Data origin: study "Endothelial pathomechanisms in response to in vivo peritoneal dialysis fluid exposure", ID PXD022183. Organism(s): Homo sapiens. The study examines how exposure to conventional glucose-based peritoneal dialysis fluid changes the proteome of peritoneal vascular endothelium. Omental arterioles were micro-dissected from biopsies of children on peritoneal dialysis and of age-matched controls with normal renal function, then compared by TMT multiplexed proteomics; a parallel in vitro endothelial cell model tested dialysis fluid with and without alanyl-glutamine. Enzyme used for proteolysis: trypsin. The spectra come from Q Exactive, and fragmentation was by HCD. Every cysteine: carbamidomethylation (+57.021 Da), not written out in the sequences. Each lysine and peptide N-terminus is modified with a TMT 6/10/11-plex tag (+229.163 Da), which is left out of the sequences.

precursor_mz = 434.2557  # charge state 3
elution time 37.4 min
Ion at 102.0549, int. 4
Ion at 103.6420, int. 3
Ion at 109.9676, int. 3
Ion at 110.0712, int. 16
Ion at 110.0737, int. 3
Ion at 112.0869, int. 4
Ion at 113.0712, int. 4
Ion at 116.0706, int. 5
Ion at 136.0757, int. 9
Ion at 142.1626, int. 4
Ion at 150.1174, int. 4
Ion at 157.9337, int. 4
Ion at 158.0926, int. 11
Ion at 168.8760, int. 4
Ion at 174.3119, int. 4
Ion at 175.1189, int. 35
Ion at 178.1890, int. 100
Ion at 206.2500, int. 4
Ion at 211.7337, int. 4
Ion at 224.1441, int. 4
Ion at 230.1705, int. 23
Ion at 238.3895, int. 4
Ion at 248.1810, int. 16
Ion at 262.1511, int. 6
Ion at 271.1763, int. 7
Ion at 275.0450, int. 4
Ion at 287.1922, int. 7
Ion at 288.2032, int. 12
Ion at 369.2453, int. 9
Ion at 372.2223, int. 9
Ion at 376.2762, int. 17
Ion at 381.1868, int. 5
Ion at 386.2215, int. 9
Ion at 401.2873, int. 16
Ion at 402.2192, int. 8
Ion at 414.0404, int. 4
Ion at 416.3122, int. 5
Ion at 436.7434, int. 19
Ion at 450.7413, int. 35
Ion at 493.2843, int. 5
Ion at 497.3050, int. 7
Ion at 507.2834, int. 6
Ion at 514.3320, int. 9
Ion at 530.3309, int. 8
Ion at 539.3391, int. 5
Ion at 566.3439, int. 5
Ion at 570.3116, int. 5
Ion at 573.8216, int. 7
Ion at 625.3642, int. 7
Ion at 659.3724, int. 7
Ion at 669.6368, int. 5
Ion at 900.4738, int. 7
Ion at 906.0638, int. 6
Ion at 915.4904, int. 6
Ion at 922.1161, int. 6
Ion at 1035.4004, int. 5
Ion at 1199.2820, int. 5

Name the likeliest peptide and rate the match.
1. RQQEEILR (very high)

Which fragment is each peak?
102.0549 imm. E; 112.0869 imm. R-NH3; 158.0926 y1-NH3; 175.1189 y1; 230.1705 whole tag; 271.1763 y2-NH3; 288.2032 y2; 386.2215 b4++; 401.2873 y3; 450.7413 b5++; 497.3050 b2-NH3; 507.2834 b6++; 514.3320 b2; 530.3309 y4; 625.3642 b3-NH3; 659.3724 y5; 900.4738 b5; 915.4904 y7